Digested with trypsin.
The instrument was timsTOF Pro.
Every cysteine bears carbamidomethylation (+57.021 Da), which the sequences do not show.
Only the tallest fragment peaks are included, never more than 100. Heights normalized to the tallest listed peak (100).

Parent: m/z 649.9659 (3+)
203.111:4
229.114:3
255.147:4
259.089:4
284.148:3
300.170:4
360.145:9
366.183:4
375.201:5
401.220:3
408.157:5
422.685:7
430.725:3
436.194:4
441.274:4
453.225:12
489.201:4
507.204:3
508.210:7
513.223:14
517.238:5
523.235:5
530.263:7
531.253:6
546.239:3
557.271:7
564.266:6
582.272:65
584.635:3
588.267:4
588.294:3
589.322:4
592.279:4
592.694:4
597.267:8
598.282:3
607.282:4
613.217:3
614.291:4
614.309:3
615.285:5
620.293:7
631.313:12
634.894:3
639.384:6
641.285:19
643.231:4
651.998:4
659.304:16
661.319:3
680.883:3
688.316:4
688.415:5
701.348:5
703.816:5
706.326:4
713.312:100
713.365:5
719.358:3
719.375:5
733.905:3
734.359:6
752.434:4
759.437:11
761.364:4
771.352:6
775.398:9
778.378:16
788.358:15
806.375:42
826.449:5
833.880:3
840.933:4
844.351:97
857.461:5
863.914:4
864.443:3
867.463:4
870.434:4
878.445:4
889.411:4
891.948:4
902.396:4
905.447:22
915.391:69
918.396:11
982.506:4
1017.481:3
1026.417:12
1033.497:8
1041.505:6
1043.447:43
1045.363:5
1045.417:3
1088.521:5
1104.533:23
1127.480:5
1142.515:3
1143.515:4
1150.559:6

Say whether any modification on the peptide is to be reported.
Modifications to report: none.

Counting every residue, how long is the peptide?
It contains 15 residues.

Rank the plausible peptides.
#1 WLTEEFVQAMMEFMR (prob. 98%)

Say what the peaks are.
b2 300.17
internal FVQ 375.20
b3 401.22
internal MEF 408.16
y6 2+ 422.69
y3-NH3 436.19
y3 453.23
y8-H2O 2+ 513.22
b4 530.26
y4-H2O 564.27
y4 582.27
a5 631.31
b5-H2O 641.29
b5 659.30
y5 713.31
a6 778.38
b6-H2O 788.36
b6 806.38
y6 844.35
b7 905.45
y7 915.39
y8-NH3 1026.42
b8 1033.50
y8 1043.45
b9 1104.53
y9 1142.52
y9 isotope 1143.52

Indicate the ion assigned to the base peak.
The signal at m/z 713.312 is annotated y5: the last 5 residues (MEFMR), charge 1+.

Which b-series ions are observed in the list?
b2, b3, b4, b5, b6, b7, b8 and b9.